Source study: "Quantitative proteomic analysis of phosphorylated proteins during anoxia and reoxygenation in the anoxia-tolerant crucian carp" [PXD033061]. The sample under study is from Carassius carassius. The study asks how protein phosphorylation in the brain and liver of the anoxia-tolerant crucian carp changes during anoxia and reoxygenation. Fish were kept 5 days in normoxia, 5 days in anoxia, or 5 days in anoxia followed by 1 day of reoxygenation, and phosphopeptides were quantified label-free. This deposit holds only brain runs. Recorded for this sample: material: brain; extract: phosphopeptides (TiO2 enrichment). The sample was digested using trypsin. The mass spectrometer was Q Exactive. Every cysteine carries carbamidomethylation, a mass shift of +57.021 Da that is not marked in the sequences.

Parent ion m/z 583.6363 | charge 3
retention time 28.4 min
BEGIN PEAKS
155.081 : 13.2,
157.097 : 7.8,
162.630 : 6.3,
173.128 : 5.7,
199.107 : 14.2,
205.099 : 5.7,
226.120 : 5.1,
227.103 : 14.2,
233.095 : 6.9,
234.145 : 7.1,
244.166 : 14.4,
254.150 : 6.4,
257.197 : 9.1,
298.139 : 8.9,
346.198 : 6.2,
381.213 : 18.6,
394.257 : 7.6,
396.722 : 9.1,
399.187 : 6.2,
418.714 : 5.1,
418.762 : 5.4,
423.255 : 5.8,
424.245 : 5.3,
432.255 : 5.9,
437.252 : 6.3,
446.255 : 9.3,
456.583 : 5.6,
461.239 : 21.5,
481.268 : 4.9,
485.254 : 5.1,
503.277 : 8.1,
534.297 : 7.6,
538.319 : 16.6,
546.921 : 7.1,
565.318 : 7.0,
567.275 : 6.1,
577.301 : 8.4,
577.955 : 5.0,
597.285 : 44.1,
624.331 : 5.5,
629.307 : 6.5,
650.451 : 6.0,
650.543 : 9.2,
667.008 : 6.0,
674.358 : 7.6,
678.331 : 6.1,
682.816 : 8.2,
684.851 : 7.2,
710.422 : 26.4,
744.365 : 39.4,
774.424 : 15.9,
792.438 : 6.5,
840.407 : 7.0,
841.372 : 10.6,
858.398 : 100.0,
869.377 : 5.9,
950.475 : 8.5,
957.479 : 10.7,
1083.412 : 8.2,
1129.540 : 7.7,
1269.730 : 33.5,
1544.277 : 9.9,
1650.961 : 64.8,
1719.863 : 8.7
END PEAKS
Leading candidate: KKHPEATVNFSEFSK
Posterior probability: 0.99
Modifications: none | Chemical formula: C79H121N21O24 | Share of listed intensity explained: 49% | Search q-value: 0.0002 | Residues the ladder does not order: P4-E5, S11-E12, S14-K15
Assigned peaks:
BEGIN PEAKS
155.081 : 13.2 ?,
157.097 : 7.8 ?,
162.630 : 6.3 ?,
173.128 : 5.7 ?,
199.107 : 14.2 internal PE-CO,
205.099 : 5.7 ?,
226.120 : 5.1 ?,
227.103 : 14.2 internal PE,
233.095 : 6.9 ?,
234.145 : 7.1 y2,
244.166 : 14.4 ?,
254.150 : 6.4 ?,
257.197 : 9.1 b2,
298.139 : 8.9 internal PEA,
346.198 : 6.2 b6++,
381.213 : 18.6 y3,
394.257 : 7.6 b3,
396.722 : 9.1 b7++,
399.187 : 6.2 internal PEAT,
418.714 : 5.1 ?,
418.762 : 5.4 ?,
423.255 : 5.8 ?,
424.245 : 5.3 ?,
432.255 : 5.9 ?,
437.252 : 6.3 b8-H2O++,
446.255 : 9.3 b8++,
456.583 : 5.6 ?,
461.239 : 21.5 ?,
481.268 : 4.9 ?,
485.254 : 5.1 ?,
503.277 : 8.1 b9++,
534.297 : 7.6 ?,
538.319 : 16.6 ?,
546.921 : 7.1 ?,
565.318 : 7.0 ?,
567.275 : 6.1 ?,
577.301 : 8.4 ?,
577.955 : 5.0 prec-NH3+++,
597.285 : 44.1 y5,
624.331 : 5.5 ?,
629.307 : 6.5 ?,
650.451 : 6.0 ?,
650.543 : 9.2 ?,
667.008 : 6.0 ?,
674.358 : 7.6 b6-NH3,
678.331 : 6.1 y12++,
682.816 : 8.2 ?,
684.851 : 7.2 b12++,
710.422 : 26.4 ?,
744.365 : 39.4 y6,
774.424 : 15.9 b7-H2O,
792.438 : 6.5 b7,
840.407 : 7.0 ?,
841.372 : 10.6 y7-NH3,
858.398 : 100.0 y7,
869.377 : 5.9 ?,
950.475 : 8.5 ?,
957.479 : 10.7 y8,
1083.412 : 8.2 ?,
1129.540 : 7.7 y10,
1269.730 : 33.5 ?,
1544.277 : 9.9 ?,
1650.961 : 64.8 ?,
1719.863 : 8.7 ?
END PEAKS